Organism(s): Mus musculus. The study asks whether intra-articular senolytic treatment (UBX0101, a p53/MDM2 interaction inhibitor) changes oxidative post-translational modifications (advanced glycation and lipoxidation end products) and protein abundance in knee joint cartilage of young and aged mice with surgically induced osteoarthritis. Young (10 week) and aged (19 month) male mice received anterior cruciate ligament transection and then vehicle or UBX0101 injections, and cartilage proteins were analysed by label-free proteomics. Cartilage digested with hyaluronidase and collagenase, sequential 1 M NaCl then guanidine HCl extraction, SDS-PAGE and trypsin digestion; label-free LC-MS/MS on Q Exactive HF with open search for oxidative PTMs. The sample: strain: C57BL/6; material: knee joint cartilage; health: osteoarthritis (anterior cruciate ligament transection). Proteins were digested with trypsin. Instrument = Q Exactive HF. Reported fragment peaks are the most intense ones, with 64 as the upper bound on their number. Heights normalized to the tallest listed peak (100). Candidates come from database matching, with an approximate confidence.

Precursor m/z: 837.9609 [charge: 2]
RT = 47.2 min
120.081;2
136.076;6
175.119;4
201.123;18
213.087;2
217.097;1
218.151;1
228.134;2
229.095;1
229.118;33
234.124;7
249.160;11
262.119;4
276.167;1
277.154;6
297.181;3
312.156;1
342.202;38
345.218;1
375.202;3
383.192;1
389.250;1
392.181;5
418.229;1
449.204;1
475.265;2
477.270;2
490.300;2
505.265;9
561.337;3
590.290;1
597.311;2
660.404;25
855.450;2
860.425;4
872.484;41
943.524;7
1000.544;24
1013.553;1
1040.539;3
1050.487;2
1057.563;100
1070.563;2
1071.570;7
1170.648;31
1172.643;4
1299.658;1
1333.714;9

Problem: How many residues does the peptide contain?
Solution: The peptide is 16 residues long.

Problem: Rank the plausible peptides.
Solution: DIIYIGGAPDVATLTR (confidence 0.90)

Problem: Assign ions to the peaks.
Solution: y11 (1057.563); y8 (872.484); b3 (342.202); b2 (229.118); y12 (1170.648); y6 (660.404); y10 (1000.544); a2 (201.123); internal-IY-CO (249.160); b4 (505.265); y13 (1333.714); y9 (943.524); internal-IY (277.154); immonium Y (136.076); y1 (175.119); y5 (561.337); y11-NH3 (1040.539); a4 (477.270); y4 (490.300); internal-PD (213.087); internal-IGG (228.134); y8-NH3 (855.450); internal-APDV (383.192); internal-PDV (312.156); y2 (276.167); y3 (389.250)
Probably mixed in: NFINNPLAQADWAAK [z=2] - y2 (218.151); b2 (262.119); b3 (375.202); y4 (475.265); y5 (590.290); y8 (860.425); y10 (1070.563)